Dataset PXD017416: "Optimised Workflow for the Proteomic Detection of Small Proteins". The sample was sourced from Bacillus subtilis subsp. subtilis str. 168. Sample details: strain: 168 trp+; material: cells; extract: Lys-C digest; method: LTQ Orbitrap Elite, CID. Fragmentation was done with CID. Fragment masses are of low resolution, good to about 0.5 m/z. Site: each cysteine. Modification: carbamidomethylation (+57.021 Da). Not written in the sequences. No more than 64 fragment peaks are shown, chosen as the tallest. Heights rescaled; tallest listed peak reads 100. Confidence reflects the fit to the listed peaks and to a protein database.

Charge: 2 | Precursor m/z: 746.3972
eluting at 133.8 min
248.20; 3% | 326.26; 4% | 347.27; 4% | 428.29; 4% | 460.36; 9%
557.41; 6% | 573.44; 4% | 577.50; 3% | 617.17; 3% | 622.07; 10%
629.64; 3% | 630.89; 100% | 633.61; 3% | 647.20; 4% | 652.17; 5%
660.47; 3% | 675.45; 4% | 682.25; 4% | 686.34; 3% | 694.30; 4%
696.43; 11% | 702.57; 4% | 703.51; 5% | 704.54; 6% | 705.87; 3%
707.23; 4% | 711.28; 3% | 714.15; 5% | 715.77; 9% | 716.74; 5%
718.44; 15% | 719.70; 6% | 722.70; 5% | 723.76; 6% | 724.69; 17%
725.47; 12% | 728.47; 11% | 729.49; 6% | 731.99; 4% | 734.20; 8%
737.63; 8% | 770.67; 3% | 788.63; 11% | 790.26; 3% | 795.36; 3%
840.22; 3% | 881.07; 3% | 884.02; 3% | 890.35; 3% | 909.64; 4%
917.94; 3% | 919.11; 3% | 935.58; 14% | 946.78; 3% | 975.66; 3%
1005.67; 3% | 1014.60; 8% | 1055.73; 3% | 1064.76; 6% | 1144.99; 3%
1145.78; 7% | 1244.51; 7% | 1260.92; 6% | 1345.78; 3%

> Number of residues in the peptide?
13 residues long.

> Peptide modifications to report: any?
Yes, this peptide has carbamylation on the N-terminus.

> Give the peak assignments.
630.89 (y11++), 935.58 (y8), 696.43 (y12++), 788.63 (y7), 622.07 (y11-H2O++), 460.36 (y4), 737.63 (parent-H2O++), 1014.60 (b9-H2O), 1064.76 (y9), 1260.92 (y11), 704.54 (b6), 557.41 (b5), 347.27 (y3), 428.29 (b4), 770.67 (y7-H2O), 1345.78 (b12), 686.34 (b6-H2O), 248.20 (y2)

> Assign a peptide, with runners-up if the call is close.
[Carbamyl]-GMPVEFNTLIVTK
Estimated confidence: fairly high, 90%

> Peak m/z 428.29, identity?
At m/z 428.29: b4, corresponding to the first 4 residues (GMPV), charge 1+.

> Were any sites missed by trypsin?
No, none.

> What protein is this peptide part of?
Uncharacterized protein YtmB (ytmB, O34365), residues 2 to 14.

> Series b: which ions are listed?
b4, b5, b6 and b12.